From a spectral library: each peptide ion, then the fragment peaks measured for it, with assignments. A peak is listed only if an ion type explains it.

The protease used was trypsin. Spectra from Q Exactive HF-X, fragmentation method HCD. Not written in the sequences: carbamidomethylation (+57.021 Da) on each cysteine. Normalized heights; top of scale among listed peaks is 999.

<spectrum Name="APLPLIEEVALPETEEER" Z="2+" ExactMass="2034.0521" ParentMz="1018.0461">
<peak_mz>141.105 169.100 175.122 183.151 199.183 211.147 227.179 282.184 324.233 453.278 464.331 492.326 577.419 582.322 605.410 663.309 681.395 734.455 863.501 877.460 889.401 962.576 1002.490 1033.599 1073.526 1146.682 1172.593 1301.638 1430.687 1543.771 1753.908</peak_mz>
<abundance>111 237 214 104 198 267 404 142 171 130 73 161 96 133 146 61 123 79 69 156 999 107 286 117 479 56 259 214 360 158 148</abundance>
<annotation>"a_2" "b_2" "y_1" "PL-CO internal" "LI-CO internal" "PL internal" "LI internal" "b_3" "LPL internal" "PLIE internal" "a_5" "b_5" "a_6" "PLIEE internal" "b_6" "y_5" "PLIEEV internal" "b_7" "b_8" "y_15++" "y_7" "b_9" "y_8" "b_10" "y_9" "b_11" "y_10" "y_11" "y_12" "y_13" "y_15"</annotation>
</spectrum>
Estimated confidence: almost certain, 99%

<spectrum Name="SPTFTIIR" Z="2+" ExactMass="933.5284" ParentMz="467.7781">
<peak_mz>120.083 157.099 171.116 175.122 181.100 185.095 199.111 199.184 221.132 227.179 231.118 249.127 268.134 271.181 286.144 288.207 366.729 401.293 424.261 458.770 502.342 631.400 649.413 732.453 750.462 847.510</peak_mz>
<abundance>214 680 192 319 51 362 129 54 204 33 42 79 129 84 113 158 219 155 342 82 720 35 773 97 999 57</abundance>
<annotation>"F immonium" "a_2" "PT-CO internal" "y_1" "PT-H2O internal" "b_2" "PT internal" "II-CO internal" "TF-CO internal" "II internal" "TF-H2O internal" "TF internal" "b_3-H2O" "y_2-NH3" "b_3" "y_2" "y_6-H2O++" "y_3" "y_7++" "parent-H2O++" "y_4" "y_5-H2O" "y_5" "y_6-H2O" "y_6" "y_7"</annotation>
</spectrum>
Estimated confidence: almost certain, 99%